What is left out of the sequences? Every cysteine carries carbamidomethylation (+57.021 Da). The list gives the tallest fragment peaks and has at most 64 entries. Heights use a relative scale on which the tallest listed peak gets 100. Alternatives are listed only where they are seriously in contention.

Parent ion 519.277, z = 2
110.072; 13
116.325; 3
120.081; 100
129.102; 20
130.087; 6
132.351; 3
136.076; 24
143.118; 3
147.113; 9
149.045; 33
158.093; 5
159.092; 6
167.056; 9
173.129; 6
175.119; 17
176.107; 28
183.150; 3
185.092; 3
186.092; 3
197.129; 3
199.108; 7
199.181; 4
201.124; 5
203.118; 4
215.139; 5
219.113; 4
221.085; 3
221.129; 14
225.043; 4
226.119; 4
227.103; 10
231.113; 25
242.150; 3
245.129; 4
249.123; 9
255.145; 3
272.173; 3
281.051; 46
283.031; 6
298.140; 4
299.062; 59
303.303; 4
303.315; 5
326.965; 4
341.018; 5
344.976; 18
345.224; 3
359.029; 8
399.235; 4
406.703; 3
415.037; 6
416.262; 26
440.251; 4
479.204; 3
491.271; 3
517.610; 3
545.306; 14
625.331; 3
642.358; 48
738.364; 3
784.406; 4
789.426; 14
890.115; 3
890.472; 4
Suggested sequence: FTFPEAGLR, 0.99
Molecular formula: C49H72N12O13
Calculated mass: 1036.5342 Da
Matched intensity: 41%
Protein: Sodium/potassium/calcium exchanger 4 (Slc24a4, Q8CGQ8)
Precursor neutral mass: 1036.539 Da
Stretches of unproven order: G7-L8
Ions assigned:
- 120.081: immonium F
- 158.093: y1-NH3
- 175.119: y1
- 221.129: a2
- 231.113: b2-H2O
- 242.150: internal-AGL
- 249.123: b2
- 298.140: internal-PEA
- 345.224: y3
- 399.235: y4-NH3
- 416.262: y4
- 545.306: y5
- 625.331: y6-NH3
- 642.358: y6
- 789.426: y7
- 890.472: y8

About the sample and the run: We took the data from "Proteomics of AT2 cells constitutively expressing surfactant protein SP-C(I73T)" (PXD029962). Organism: Mus musculus. The sample: strain: C57BL/6J; material: isolated lung alveolar type 2 cells; genotype: Sftpc I73T knock-in (I73T/CreERT). The digest was prepared with trypsin. Data were collected with HCD fragmentation on Q Exactive HF.